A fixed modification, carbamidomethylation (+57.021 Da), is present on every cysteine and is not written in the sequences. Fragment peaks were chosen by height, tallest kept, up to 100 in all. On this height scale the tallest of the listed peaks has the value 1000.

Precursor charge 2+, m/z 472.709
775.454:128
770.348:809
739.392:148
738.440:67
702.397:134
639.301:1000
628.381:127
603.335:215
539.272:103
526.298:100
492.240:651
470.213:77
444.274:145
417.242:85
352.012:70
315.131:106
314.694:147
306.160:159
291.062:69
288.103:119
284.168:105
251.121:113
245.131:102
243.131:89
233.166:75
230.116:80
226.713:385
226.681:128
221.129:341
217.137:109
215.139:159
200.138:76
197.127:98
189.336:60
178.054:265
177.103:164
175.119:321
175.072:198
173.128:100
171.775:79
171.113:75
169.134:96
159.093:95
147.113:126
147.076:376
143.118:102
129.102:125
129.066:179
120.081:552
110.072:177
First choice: SSMFWMR (98%)
Modifications: none | Molecular formula: C42H61N11O10S2 | Calculated mass: 943.4044 Da | Matched intensity: 45% | Cleavages seen: 5 of 6 | From protein: Protein arginine N-methyltransferase 5 (PRMT5, O14744) | Species: Homo sapiens | Observed mass: 943.403 Da | Cleavage: one end was not made by the enzyme
Fragment assignments: 120.081 imm. F; 147.076 a2; 159.093 imm. W; 175.072 b2; 175.119 y1; 288.103 b3-H2O; 306.160 y2; 492.240 y3; 639.301 y4; 770.348 y5

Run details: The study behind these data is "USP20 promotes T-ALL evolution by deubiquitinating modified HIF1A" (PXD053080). The sample was obtained from Homo sapiens. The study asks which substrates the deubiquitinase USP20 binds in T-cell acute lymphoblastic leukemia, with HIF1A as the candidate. Recorded for this sample: material: cell lysate immunoprecipitate; genotype: USP20-Flag overexpression; treatment: anti-Flag (USP20-Flag) pull-down. Digestion protease: trypsin. What were the spectra measured on? Orbitrap Exploris 480. Charge deconvolution was applied to those fragments whose charge was readable.